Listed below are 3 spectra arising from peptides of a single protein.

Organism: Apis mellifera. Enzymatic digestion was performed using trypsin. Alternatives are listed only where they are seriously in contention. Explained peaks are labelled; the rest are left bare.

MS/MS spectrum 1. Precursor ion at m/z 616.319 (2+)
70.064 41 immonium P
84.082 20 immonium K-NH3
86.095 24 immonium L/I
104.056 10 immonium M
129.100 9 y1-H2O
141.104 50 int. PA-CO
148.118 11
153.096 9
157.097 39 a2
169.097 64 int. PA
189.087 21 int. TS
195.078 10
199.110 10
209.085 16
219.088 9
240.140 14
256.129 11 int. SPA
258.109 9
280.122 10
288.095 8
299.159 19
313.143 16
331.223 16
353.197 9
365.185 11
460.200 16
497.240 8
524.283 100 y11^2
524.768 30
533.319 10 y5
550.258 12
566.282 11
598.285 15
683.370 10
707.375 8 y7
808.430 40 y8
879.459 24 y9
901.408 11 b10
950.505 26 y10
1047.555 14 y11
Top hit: PSPAATSSMAIAK 0.99

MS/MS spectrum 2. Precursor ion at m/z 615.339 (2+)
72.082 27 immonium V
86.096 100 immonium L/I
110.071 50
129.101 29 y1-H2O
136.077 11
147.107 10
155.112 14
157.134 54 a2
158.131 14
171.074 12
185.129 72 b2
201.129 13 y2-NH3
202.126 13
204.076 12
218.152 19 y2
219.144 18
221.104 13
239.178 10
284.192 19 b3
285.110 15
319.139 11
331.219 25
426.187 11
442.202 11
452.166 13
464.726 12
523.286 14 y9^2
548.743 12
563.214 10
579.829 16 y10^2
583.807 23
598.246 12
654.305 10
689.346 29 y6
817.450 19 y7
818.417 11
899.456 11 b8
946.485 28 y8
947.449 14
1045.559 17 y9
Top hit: AIVEKENDLAK 0.99

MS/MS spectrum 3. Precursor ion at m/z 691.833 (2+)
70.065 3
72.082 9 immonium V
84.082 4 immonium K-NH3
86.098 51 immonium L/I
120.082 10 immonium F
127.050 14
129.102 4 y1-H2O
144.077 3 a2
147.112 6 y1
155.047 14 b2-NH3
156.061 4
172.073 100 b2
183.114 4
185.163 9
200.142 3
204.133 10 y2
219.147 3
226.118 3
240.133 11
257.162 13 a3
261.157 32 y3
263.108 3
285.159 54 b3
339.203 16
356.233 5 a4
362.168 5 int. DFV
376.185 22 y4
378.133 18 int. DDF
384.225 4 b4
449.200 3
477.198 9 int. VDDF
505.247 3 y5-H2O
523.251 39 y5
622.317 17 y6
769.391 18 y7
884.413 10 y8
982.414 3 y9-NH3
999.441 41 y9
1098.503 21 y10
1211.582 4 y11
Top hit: GNLVDDFVFDGGK 0.99

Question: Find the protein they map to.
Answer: L-2-hydroxyglutarate dehydrogenase, mitochondrial (410999, A0A7M7GZX1).

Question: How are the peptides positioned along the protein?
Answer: AIVEKENDLAK (72-82), GNLVDDFVFDGGK (404-416), PSPAATSSMAIAK (430-442).

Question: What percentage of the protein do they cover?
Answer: Sequence coverage: 37/454 residues, 8%.